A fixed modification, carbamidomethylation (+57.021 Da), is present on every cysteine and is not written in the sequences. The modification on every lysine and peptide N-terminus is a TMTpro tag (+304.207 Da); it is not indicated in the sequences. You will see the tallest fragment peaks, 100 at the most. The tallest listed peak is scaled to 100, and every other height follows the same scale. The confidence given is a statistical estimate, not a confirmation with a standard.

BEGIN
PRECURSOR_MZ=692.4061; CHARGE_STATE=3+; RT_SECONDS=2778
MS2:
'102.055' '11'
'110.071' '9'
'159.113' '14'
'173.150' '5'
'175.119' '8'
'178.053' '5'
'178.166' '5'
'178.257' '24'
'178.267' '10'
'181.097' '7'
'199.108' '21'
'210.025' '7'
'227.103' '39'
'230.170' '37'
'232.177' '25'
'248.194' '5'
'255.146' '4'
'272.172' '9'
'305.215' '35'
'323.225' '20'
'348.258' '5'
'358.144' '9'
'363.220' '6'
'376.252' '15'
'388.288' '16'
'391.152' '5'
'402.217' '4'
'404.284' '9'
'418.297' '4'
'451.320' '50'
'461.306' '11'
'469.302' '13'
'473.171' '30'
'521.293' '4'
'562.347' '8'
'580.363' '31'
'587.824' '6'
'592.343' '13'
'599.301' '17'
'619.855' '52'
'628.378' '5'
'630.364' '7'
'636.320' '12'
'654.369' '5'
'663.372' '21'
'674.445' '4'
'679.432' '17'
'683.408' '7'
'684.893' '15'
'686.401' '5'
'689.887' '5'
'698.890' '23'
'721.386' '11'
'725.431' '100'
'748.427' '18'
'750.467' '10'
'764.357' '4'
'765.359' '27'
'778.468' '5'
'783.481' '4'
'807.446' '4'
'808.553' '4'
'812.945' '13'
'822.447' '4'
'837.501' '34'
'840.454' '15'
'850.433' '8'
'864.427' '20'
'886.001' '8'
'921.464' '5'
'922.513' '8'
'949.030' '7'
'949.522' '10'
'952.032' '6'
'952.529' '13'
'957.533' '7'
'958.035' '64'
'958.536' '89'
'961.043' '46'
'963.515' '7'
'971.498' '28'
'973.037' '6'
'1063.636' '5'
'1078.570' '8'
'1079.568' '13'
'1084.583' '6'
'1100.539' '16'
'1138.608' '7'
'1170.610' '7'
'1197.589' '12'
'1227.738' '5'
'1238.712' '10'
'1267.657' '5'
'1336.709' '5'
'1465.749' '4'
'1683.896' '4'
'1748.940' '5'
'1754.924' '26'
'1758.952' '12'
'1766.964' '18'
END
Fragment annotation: 102.055 immonium E, 305.215 intact tag, 348.258 a1, 376.252 b1, 451.320 y1, 469.302 b3(2+), 562.347 b4(2+), 580.363 y2, 619.855 b5(2+), 654.369 b6-H2O(2+), 663.372 b6(2+), 679.432 y3, 686.401 parent-H2O(3+), 689.887 b7-H2O(2+), 698.890 b7(2+), 748.427 b8(2+), 750.467 y4, 808.553 b2, 812.945 b9(2+), 837.501 y5, 952.529 y6, 1138.608 y7, 1238.712 b5, 1267.657 y8
Best candidate: AKEWDSAVEK
Probability correct: 0.99
Share of listed intensity explained: 28%; Cleavages seen: 9 of 9; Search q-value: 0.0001; Protein: Coiled-coil domain-containing protein 141 (Ccdc141, E9Q8Q6)

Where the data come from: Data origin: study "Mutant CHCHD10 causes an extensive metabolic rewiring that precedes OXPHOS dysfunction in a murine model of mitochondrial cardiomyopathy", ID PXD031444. The analysed material came from Mus musculus. The sample: material: heart. For digestion, trypsin was used. Tandem mass spectra were obtained on Orbitrap Fusion Lumos by means of HCD fragmentation.